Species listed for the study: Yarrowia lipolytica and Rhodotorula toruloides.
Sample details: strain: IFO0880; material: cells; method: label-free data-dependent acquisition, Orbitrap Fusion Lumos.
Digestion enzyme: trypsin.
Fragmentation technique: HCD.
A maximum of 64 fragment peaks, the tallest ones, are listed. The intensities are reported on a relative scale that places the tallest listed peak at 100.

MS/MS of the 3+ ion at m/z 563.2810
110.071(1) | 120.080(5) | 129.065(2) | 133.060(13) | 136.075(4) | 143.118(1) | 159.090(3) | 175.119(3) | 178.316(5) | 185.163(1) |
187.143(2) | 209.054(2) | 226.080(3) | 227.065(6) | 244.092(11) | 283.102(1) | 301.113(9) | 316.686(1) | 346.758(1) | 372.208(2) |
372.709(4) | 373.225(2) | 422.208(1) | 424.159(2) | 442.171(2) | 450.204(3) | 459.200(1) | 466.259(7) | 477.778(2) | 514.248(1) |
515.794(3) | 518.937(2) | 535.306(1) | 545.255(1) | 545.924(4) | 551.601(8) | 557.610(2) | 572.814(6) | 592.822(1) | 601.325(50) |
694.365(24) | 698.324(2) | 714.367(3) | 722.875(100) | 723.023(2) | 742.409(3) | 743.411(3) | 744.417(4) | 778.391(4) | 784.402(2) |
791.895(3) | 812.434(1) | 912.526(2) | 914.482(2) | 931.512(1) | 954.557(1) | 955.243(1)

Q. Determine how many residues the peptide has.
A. Residue count: 15.

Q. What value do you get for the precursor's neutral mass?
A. The calculation (m/z − 1.00728) × 3 returns 1686.821 Da.

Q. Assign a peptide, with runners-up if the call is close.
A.
  DQGWGNVGELGRPFR 99%

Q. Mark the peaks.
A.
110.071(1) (n/a) | 120.080(5) (imm. F) | 129.065(2) (n/a) | 133.060(13) (n/a) | 136.075(4) (n/a) | 143.118(1) (n/a) | 159.090(3) (imm. W) | 175.119(3) (y1) | 178.316(5) (n/a) | 185.163(1) (n/a) |
187.143(2) (n/a) | 209.054(2) (n/a) | 226.080(3) (b2-H2O) | 227.065(6) (b2-NH3) | 244.092(11) (b2) | 283.102(1) (b3-H2O) | 301.113(9) (b3) | 316.686(1) (y5++) | 346.758(1) (n/a) | 372.208(2) (n/a) |
372.709(4) (n/a) | 373.225(2) (y6++) | 422.208(1) (n/a) | 424.159(2) (n/a) | 442.171(2) (n/a) | 450.204(3) (n/a) | 459.200(1) (n/a) | 466.259(7) (y8++) | 477.778(2) (n/a) | 514.248(1) (n/a) |
515.794(3) (y9++) | 518.937(2) (n/a) | 535.306(1) (n/a) | 545.255(1) (n/a) | 545.924(4) (n/a) | 551.601(8) (n/a) | 557.610(2) (parent-NH3+++) | 572.814(6) (y10++) | 592.822(1) (n/a) | 601.325(50) (y11++) |
694.365(24) (y12++) | 698.324(2) (n/a) | 714.367(3) (y13-NH3++) | 722.875(100) (y13++) | 723.023(2) (n/a) | 742.409(3) (n/a) | 743.411(3) (n/a) | 744.417(4) (n/a) | 778.391(4) (y14-NH3++) | 784.402(2) (n/a) |
791.895(3) (n/a) | 812.434(1) (n/a) | 912.526(2) (n/a) | 914.482(2) (y8-NH3) | 931.512(1) (y8) | 954.557(1) (n/a) | 955.243(1) (n/a)

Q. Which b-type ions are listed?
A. b2 and b3.

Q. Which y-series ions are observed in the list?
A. y1, y5, y6, y8, y9, y10, y11, y12 and y13.